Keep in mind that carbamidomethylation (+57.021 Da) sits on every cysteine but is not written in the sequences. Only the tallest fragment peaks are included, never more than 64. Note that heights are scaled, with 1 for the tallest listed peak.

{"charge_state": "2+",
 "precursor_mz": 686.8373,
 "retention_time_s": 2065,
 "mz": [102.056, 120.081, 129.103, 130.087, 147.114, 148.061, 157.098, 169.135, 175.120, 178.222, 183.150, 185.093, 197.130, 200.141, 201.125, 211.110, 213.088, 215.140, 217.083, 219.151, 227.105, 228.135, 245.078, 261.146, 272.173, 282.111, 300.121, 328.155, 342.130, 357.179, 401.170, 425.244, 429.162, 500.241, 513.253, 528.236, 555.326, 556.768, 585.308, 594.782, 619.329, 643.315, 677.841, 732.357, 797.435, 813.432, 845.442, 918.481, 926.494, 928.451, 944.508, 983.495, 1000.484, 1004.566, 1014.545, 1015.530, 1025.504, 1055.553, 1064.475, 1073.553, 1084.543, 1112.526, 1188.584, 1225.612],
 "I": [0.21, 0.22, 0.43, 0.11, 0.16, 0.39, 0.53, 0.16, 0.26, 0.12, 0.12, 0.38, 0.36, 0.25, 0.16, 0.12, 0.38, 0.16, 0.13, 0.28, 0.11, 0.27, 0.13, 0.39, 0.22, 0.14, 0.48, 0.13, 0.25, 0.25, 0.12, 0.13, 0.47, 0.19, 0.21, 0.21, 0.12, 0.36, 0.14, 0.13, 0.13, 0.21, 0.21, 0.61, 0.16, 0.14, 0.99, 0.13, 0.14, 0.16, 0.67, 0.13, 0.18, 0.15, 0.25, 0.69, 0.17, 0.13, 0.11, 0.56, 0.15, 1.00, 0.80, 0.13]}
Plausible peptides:
#1 SPDEVLREGELE	99%
Formula: C57H93N15O24; Precursor error: +6.0 ppm; Intensity explained: 58%; Bonds covered: 9 of 11; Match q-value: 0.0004; Order taken from the database: R7-G9
Labelled peaks: 102.056 -> immonium E | 148.061 -> y1 | 157.098 -> a2 | 185.093 -> b2 | 213.088 -> PD internal | 217.083 -> DE-CO internal | 245.078 -> DE internal | 261.146 -> y2 | 282.111 -> b3-H2O | 300.121 -> b3 | 342.130 -> PDE internal | 401.170 -> a4 | 429.162 -> b4 | 500.241 -> a5 | 528.236 -> b5 | 556.768 -> b10++ | 643.315 -> y11++ | 732.357 -> y6 | 845.442 -> y7 | 944.508 -> y8 | 983.495 -> b9 | 1055.553 -> y9-H2O | 1073.553 -> y9 | 1084.543 -> a10 | 1112.526 -> b10 | 1188.584 -> y10 | 1225.612 -> b11

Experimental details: The sample: run type: standard; material: synthetic tryptic peptide pool. These are HCD spectra acquired on Orbitrap Fusion ETD. The peptides are synthetic standards.